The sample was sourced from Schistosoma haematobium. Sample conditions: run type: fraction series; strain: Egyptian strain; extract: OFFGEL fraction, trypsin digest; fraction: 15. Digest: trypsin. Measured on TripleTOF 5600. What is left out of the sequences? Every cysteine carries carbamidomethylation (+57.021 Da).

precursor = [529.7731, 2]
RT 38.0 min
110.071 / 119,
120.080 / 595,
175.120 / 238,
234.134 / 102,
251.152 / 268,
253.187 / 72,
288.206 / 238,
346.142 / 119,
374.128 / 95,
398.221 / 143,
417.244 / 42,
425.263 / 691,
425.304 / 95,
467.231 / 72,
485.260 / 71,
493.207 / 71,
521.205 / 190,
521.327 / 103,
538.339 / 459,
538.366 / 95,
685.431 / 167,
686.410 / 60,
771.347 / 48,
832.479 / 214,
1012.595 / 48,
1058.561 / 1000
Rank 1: [-17.0265]-QDFFLHLR
Certainty: 0.99
Calculated monoisotopic mass: 1057.5345 Da
Precursor mass error: -2.7 ppm
Matched intensity: 66%
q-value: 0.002
Observed mass: 1057.532 Da
Peaks accounted for:
425.263 y3
120.080 F immonium
538.339 y4
251.152 internal LH
175.120 y1
288.206 y2
832.479 y6
521.205 b4
398.221 internal FLH
110.071 H immonium
346.142 a3
521.327 y4-NH3
374.128 b3
493.207 a4
771.347 b6